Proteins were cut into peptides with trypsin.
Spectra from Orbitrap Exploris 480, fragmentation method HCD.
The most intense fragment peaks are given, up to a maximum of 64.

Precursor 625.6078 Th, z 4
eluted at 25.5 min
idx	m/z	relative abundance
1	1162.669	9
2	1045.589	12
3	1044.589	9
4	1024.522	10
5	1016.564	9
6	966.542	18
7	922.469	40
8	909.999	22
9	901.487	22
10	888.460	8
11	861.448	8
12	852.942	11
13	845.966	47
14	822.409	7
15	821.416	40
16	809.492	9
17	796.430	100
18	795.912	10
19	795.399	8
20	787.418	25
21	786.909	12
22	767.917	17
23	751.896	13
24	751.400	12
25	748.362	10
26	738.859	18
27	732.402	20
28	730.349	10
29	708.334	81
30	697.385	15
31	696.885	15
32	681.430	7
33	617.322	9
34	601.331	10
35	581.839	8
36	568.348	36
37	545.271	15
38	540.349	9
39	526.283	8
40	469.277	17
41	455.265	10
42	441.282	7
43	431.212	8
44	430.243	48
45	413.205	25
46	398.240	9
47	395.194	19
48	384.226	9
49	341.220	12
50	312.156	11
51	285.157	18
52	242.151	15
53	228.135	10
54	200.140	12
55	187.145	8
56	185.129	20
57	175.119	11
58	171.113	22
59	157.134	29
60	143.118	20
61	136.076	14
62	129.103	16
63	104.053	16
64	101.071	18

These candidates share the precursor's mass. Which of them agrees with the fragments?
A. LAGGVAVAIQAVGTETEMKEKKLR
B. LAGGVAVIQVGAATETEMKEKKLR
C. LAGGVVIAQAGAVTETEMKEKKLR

Option: B; peptide: LAGGVAVIQVGAATETEMKEKKLR.

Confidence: almost certain
Annotated peaks: 175.12 y1, 1162.67 y9, 581.84 y9^2+, 696.89 y11^2+, 732.40 y12^2+, 767.92 y13^2+, 796.43 y14^2+, 845.97 y15^2+, 910.00 y16^2+, 966.54 y17^2+, 185.13 b2, 242.15 b3, 398.24 b5, 469.28 b6, 568.35 b7, 681.43 b8, 809.49 b9, 200.14 y3-NH3^2+, 1044.59 y8-NH3, 787.42 y14-H2O^2+, 901.49 y16-NH3^2+, 157.13 a2, 441.28 a6, 540.35 a7, 143.12 int VA-CO, 171.11 int VA, 228.14 int QV, 285.16 int QVG, 341.22 int VIQ, 101.07 Imm-Q, 104.05 Imm-M, 697.39 y11^2+ 13C, 1045.59 y8-NH3 13C
Likely co-fragmented peptide: ESLTIYDPASR [z=2] - 430.24 y4, 545.27 y5, 708.33 y6, 821.42 y7, 922.47 y8